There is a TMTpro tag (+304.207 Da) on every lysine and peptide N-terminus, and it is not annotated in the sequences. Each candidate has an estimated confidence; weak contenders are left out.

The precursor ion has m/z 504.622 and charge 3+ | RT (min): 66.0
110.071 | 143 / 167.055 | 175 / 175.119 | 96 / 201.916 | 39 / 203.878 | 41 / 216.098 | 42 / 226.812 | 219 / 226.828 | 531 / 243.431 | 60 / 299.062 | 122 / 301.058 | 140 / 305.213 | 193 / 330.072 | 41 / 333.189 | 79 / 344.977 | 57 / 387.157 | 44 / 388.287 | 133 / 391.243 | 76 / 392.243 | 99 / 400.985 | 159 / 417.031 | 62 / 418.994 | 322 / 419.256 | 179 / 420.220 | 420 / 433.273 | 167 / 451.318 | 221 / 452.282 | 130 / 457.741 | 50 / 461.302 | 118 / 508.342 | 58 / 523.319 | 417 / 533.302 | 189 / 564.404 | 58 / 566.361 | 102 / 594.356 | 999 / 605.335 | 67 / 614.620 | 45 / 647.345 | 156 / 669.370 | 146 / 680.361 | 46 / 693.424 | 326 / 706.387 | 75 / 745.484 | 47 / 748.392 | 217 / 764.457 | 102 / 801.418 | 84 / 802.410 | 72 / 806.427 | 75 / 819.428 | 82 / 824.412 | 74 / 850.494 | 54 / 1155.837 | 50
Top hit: FAAVATNLSTGR (firm)
Calculated mass: 1510.8428 Da
Share of listed intensity explained: 48%
Cleavages seen: 10 of 11
Measured neutral mass: 1510.844 Da
Annotated peaks:
175.12 → y1
216.10 → int(TN)
305.21 → tag ion
333.19 → y3
420.22 → y4
452.28 → b1
523.32 → b2
533.30 → y5
566.36 → a3
594.36 → b3
647.35 → y6
693.42 → b4
748.39 → y7
764.46 → b5
801.42 → y8-H2O
802.41 → y8-NH3
819.43 → y8

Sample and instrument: The proteins were cleaved with trypsin. Spectra from Orbitrap Fusion Lumos.